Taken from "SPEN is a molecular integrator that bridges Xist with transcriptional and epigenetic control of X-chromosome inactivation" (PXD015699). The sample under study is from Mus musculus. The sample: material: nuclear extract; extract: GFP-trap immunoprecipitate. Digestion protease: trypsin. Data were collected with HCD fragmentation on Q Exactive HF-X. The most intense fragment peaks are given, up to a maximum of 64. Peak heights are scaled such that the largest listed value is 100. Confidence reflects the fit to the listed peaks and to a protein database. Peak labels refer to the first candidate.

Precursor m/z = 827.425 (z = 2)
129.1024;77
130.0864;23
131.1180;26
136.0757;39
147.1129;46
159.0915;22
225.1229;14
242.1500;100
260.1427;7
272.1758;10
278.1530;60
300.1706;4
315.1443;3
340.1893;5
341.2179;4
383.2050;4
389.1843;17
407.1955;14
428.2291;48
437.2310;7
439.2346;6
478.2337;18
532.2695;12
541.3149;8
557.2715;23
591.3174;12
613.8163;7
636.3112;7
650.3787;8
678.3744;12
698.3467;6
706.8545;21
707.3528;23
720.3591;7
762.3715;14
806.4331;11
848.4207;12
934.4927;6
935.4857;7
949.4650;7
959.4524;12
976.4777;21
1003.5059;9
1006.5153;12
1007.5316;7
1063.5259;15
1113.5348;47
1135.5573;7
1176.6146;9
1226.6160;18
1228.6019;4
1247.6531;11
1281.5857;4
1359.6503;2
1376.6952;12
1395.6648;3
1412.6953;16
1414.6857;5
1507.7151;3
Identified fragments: 129.1024 (y1-H2O) | 130.0864 (y1-NH3) | 147.1129 (y1) | 159.0915 (imm. W) | 225.1229 (b2-NH3) | 242.1500 (b2) | 260.1427 (y2-H2O) | 272.1758 (int WL-CO) | 278.1530 (y2) | 300.1706 (int WL) | 315.1443 (int QW) | 389.1843 (y3-H2O) | 407.1955 (y3) | 428.2291 (b3) | 437.2310 (int WLH) | 478.2337 (y4) | 532.2695 (b8(2+)) | 541.3149 (b4) | 557.2715 (y9(2+)) | 591.3174 (y5) | 613.8163 (y10(2+)) | 650.3787 (a5) | 678.3744 (b5) | 698.3467 (y11-NH3(2+)) | 706.8545 (y11(2+)) | 707.3528 (y11(2+)+i) | 720.3591 (y6) | 762.3715 (y12-NH3(2+)) | 806.4331 (b6) | 848.4207 (y7) | 934.4927 (b7) | 959.4524 (y8-NH3) | 976.4777 (y8) | 1063.5259 (b8) | 1113.5348 (y9) | 1176.6146 (b9) | 1226.6160 (y10) | 1247.6531 (b10) | 1376.6952 (b11) | 1395.6648 (y11-NH3) | 1412.6953 (y11)
Peptide: LQWLHQQELAEMK (very strong)
Modified residues: none | Calculated mass: 1652.8345 Da | Intensity explained: 84% | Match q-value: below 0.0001 | Taxon: Mus musculus | Residues whose order the peaks leave open: L1-Q2